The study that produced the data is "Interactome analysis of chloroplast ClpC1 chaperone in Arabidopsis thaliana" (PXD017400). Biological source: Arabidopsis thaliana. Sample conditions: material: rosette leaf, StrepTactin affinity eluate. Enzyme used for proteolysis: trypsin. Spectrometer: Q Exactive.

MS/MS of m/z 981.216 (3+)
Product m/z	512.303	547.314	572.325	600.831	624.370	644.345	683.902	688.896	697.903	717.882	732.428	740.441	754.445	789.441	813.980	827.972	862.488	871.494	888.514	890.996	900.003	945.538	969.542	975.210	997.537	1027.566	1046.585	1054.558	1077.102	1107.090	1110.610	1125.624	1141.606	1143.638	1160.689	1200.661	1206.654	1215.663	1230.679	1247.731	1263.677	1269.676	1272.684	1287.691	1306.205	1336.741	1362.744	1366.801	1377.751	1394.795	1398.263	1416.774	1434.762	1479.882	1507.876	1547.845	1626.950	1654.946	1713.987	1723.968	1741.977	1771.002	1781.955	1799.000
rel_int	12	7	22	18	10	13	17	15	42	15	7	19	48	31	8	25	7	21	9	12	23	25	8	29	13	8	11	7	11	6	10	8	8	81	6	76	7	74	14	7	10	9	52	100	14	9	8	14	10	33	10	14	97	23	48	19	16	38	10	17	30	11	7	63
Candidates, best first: {"VGLKNPNRPIASFIFSGPTGVGK[+57.0215]SELAK": 0.80, "VGLKNPNRPIASFIFSGPTGVGKSE[+57.0215]LAK": 0.10}
Too few site-determining ions to place the modification firmly.
Peaks accounted for for the first candidate:
y5	547.314
y6	732.428
y7	789.441
y8	888.514
y9	945.538
y10	1046.585
y11	1143.638
y11 2+	572.325
y12	1200.661
y12 2+	600.831
y13	1287.691
y13 2+	644.345
y14	1434.762
y14 2+	717.882
y15	1547.845
y17	1781.955
y23 2+	1215.663
y24 2+	1272.684
y25 2+	1336.741
b11	1160.689
b12	1247.731
b12 2+	624.370
b13	1394.795
b13 2+	697.903
b14	1507.876
b14 2+	754.445
b15	1654.946
b15 2+	827.972
b16	1741.977
b16 2+	871.494
b17	1799.000
b17 2+	900.003
b20 2+	1027.566
b21 2+	1077.102
b25 2+	1306.205
b26 2+	1362.744
b27 2+	1398.263
y11-H2O	1125.624
y13-H2O	1269.676
y23-H2O 2+	1206.654
y24-H2O 2+	1263.677
b8-NH3	862.488
b13-NH3	1377.751
b13-H2O 2+	688.896
b16-H2O	1723.968
b17-H2O 2+	890.996
a13	1366.801
a14	1479.882
a15	1626.950
a16	1713.987
a17	1771.002
precursor-H2O 3+	975.210